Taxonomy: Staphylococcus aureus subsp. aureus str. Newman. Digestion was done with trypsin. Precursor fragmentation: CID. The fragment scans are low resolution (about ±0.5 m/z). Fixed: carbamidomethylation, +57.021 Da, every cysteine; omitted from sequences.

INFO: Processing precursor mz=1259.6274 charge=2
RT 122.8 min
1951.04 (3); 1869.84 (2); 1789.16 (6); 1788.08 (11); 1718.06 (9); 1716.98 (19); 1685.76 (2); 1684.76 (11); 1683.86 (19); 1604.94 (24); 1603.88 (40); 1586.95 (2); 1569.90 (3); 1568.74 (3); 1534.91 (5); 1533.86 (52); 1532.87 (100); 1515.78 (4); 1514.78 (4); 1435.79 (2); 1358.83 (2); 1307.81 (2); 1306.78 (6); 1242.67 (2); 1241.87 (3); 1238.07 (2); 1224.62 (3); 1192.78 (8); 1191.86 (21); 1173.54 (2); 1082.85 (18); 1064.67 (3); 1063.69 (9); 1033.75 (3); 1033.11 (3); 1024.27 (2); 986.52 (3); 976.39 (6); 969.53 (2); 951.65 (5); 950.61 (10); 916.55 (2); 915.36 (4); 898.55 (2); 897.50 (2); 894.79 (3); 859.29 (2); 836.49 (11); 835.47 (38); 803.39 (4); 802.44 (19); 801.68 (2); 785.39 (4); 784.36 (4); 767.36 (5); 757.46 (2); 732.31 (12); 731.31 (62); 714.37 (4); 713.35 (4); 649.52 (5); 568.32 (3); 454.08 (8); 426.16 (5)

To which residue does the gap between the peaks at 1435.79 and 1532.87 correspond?
Gap of 97.08 observed, consistent with residue mass 97.05 for proline (P).

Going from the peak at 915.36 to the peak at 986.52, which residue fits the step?
The difference is 71.16, which corresponds to alanine (A), residue mass 71.04.

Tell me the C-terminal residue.
R, arginine.

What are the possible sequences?
(pyro)-QQDVNYALAPEDKIDGEFTIIR (99%)

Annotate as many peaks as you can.
649.52: y5; 835.47: y7; 950.61: y8; 1063.69: y9; 1191.86: y10; 1306.78: y11; 1435.79: y12; 1532.87: y13; 1603.88: y14; 1716.98: y15; 1788.08: y16; 894.79: y16 2+; 1951.04: y17; 1033.11: y18 2+; 1082.85: y19 2+; 454.08: b4; 568.32: b5; 731.31: b6; 802.44: b7; 915.36: b8; 986.52: b9; 1568.74: b14; 1683.86: b15; 1869.84: b17; 1514.78: y13-H2O; 1515.78: y13-NH3; 1586.95: y14-NH3; 713.35: b6-H2O; 784.36: b7-H2O; 785.39: b7-NH3; 897.50: b8-H2O; 898.55: b8-NH3; 969.53: b9-NH3; 732.31: b6 isotope; 803.39: b7 isotope; 836.49: y7 isotope; 916.55: b8 isotope; 951.65: y8 isotope; 1064.67: y9 isotope; 1192.78: y10 isotope; 1307.81: y11 isotope; 1533.86: y13 isotope; 1569.90: b14 isotope; 1604.94: y14 isotope; 1684.76: b15 isotope; 1718.06: y15 isotope; 1789.16: y16 isotope

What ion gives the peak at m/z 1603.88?
m/z 1603.88 is labelled y14, which refers to the last 14 residues (APEDKIDGEFTIIR), charge 1+.